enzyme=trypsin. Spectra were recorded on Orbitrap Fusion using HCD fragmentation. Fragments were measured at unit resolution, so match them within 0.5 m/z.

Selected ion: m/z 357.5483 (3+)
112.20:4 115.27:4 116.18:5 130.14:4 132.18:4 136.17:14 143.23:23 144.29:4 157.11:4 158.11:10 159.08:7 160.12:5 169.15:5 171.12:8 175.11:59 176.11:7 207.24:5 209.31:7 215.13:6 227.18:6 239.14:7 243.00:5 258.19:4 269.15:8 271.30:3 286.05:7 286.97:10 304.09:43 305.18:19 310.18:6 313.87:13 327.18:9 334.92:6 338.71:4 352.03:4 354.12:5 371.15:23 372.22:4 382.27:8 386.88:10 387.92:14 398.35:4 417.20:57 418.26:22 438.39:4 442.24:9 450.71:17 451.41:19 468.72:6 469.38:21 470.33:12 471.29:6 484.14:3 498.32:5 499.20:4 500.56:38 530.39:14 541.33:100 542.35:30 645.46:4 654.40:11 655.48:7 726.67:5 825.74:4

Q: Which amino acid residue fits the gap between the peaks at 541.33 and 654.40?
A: The step is 113.07; leucine or isoleucine (L/I) has residue mass 113.08 and matches it.

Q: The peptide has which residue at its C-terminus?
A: R (arginine).

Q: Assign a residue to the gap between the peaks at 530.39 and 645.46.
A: Peak-to-peak difference 115.07; matches aspartate (D), residue mass 115.03.

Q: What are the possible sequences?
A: AVRVDILER
Estimated confidence: 0.99

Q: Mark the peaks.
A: {"157.11": "y_1-18", "158.11": "y_1-17", "171.12": "b_2", "175.11": "y_1", "271.30": "b_5(2+)", "304.09": "y_2", "310.18": "b_3-17", "327.18": "b_3", "417.20": "y_3", "418.26": "y_3 iso1", "442.24": "y_7-17(2+) or y_7-18(2+)", "450.71": "y_7(2+)", "500.56": "y_8(2+)", "530.39": "y_4", "541.33": "b_5", "542.35": "b_5 iso1", "645.46": "y_5", "654.40": "b_6"}

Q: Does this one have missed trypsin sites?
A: It contains 1, located after R3.

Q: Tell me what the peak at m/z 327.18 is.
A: Peak m/z 327.18 -> b_3: the first 3 residues (AVR), charge 1+.

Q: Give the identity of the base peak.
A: The m/z 541.33 peak is b_5, meaning the first 5 residues (AVRVD), charge 1+.

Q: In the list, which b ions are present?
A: b2, b3, b5 and b6.